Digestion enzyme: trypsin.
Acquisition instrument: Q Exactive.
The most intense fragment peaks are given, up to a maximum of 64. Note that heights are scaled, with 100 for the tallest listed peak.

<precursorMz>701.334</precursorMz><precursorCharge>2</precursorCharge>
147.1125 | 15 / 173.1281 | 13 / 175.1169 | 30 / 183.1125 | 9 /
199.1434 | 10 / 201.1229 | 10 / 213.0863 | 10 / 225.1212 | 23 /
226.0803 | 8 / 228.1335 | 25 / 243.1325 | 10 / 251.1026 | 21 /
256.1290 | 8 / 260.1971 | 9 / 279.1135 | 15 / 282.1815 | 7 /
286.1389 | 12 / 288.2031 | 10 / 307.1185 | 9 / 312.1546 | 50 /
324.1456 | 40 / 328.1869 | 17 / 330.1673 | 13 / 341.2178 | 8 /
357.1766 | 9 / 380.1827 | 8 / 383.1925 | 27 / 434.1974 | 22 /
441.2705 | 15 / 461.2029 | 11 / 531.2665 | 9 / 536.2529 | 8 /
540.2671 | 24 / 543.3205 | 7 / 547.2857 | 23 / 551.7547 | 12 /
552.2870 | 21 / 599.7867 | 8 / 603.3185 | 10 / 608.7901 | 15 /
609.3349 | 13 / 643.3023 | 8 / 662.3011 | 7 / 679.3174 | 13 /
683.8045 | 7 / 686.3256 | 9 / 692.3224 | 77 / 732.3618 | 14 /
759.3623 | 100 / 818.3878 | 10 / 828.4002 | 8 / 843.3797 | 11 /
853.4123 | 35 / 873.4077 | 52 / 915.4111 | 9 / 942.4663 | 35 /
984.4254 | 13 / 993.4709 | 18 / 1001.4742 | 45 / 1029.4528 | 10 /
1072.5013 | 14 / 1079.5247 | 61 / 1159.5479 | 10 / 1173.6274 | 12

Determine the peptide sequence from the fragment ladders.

The precursor has m/z 701.334 and charge 2+, which gives a neutral mass of 1400.653 Da.

From a start of water plus a proton (19.018), the y ions read from the C-terminal end:
y1 175.1169: +156.0991 = R
y? 434.1974: +259.0805 = a gap that could be M + Q
y? 547.2857: +113.0883 = L/I
y? 662.3011: +115.0154 = D
y? 759.3623: +97.0612 = P
y? 873.4077: +114.0454 = N
y? 1001.4742: +128.0665 = Q
y? 1072.5013: +71.0271 = A
y? 1159.5479: +87.0466 = S
MH+ exceeds the last y ion by 242.11, corresponding to a gap that could be E + L/I, or N + Q

In the b series, reading runs from the N-terminus and begins at a proton (1.007):
b2 243.1325: +242.1252 = a gap that could be E + L/I, or K + N
b3 330.1673: +87.0348 = S
b? 643.3023: +313.1350 = a gap, left open

Combined: [gap 242.1252]SAQNPDL[gap 259.0805]R. These steps give only the mass of each gap. Leu and Ile weigh the same, so both are written L.

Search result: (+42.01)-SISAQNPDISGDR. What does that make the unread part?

- (+42.01)-SI: calculated 242.127, observed 242.1252
- SGD: calculated 259.080, observed 259.0805
Its calculated mass is 1400.653 Da, and the precursor gives 1400.653.

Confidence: very high
Ions assigned:
175.1169	y1
434.1974	y4
547.2857	y5
662.3011	y6
759.3623	y7
380.1827	y7++
873.4077	y8
1001.4742	y9
1072.5013	y10
1159.5479	y11
243.1325	b2
330.1673	b3
643.3023	b6
984.4254	y9-NH3
225.1212	b2-H2O
312.1546	b3-H2O
383.1925	b4-H2O
692.3224	precursor-H2O++
173.1281	int IS-CO
183.1125	int IS-H2O
201.1229	int IS
213.0863	int PD